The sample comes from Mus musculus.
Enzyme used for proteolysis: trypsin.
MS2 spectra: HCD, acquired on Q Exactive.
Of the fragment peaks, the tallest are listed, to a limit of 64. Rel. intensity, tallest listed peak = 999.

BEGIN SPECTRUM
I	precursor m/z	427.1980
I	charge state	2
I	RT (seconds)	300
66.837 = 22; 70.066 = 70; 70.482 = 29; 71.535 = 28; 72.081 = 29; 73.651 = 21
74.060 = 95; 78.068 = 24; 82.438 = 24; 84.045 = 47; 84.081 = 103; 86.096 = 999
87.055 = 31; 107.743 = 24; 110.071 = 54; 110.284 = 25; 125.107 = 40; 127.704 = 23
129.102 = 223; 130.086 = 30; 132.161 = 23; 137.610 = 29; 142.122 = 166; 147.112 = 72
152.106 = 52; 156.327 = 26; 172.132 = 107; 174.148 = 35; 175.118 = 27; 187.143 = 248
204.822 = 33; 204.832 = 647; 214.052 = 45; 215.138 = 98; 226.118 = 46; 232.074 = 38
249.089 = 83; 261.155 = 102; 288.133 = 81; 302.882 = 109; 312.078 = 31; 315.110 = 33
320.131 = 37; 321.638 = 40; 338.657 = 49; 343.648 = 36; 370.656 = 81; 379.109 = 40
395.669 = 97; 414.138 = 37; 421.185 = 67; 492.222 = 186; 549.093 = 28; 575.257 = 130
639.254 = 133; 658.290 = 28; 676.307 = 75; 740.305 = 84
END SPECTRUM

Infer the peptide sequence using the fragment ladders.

Precursor neutral mass is 852.381 Da (m/z 427.1980, charge state 2+).

Here is the y series, read from the C-terminus and starting from water plus a proton (19.018):
y1 147.112: +128.094 = K
y2 261.155: +114.043 = N
y3 421.185: +160.030 = C(+57.02)
y4 492.222: +71.037 = A
y5 639.254: +147.032 = M(+15.99)
y6 740.305: +101.051 = T
Last y -> MH+ (whole peptide): 113.08 = L/I

Peptide: LTM[+15.9949]AC[+57.0215]NK | calculated mass: 852.383 Da. The ladders do not distinguish L from I.

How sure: 99%
Fragment ions: 147.112 = y1, 261.155 = y2, 421.185 = y3, 492.222 = y4, 639.254 = y5, 320.131 = y5++, 740.305 = y6, 370.656 = y6++, 215.138 = b2, 129.102 = y1-H2O, 130.086 = y1-NH3, 575.257 = y5-CH4SO, 288.133 = y5-CH4SO++, 676.307 = y6-CH4SO, 338.657 = y6-CH4SO++, 187.143 = a2, 232.074 = AC[+57.0215] internal, 249.089 = TM[+15.9949] internal, 379.109 = M[+15.9949]AC[+57.0215] internal, 74.060 = imm(T), 84.081 = imm(K-NH3), 86.096 = imm(L/I), 87.055 = imm(N)